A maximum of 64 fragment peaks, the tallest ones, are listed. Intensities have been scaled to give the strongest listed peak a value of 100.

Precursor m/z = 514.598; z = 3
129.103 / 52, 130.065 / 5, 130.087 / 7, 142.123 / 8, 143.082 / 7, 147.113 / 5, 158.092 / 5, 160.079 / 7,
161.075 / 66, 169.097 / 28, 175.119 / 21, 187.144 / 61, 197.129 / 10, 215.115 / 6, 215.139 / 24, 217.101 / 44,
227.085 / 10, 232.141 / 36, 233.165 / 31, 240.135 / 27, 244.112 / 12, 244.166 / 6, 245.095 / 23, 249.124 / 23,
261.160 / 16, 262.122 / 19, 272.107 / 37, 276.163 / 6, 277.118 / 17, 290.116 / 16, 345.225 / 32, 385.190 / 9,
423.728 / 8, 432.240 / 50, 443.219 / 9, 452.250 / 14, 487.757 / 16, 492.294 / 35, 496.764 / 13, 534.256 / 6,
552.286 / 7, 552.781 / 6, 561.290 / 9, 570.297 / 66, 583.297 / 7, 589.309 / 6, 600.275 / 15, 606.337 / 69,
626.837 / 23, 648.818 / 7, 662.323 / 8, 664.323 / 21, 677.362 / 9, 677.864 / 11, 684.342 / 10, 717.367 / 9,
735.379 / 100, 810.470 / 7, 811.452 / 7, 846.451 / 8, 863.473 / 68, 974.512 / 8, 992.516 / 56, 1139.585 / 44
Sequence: [+57.0215]-MTIFEKENFIGR 0.80; else M[+57.0215]TIFEKENFIGR 0.05
Source protein: Beta-crystallin A3 (CRYBA1, P05813) | Position in protein: 126-137 | Measured neutral mass: 1540.772 Da
Peak identities, assuming the first:
* 175.12 = y1
* 232.14 = y2
* 345.23 = y3
* 492.29 = y4
* 606.34 = y5
* 735.38 = y6
* 863.47 = y7
* 432.24 = y7^2
* 992.52 = y8
* 496.76 = y8^2
* 1139.59 = y9
* 570.30 = y9^2
* 626.84 = y10^2
* 677.36 = y11^2
* 290.12 = b2
* 684.34 = b11^2
* 158.09 = y1-NH3
* 215.12 = y2-NH3
* 589.31 = y5-NH3
* 717.37 = y6-H2O
* 846.45 = y7-NH3
* 423.73 = y7-NH3^2
* 974.51 = y8-H2O
* 487.76 = y8-H2O^2
* 561.29 = y9-H2O^2
* 272.11 = b2-H2O
* 385.19 = b3-H2O
* 161.08 = a1
* 262.12 = a2
* 187.14 = TI-CO internal
* 197.13 = TI-H2O internal
* 215.14 = TI internal
* 233.17 = IF-CO internal
* 249.12 = FE-CO internal
* 261.16 = IF internal
* 277.12 = FE internal
* 534.26 = FEKE internal
* 677.86 = y11^2 isotope

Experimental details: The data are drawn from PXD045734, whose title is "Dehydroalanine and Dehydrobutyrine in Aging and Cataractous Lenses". The material is from Homo sapiens. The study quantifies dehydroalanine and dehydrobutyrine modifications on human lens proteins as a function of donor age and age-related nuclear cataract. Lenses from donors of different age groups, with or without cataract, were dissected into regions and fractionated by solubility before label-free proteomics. The sample: material: lens fiber cells; extract: urea-insoluble fraction. The proteins had been digested by trypsin. Fragment spectra were generated by HCD and measured on Q Exactive.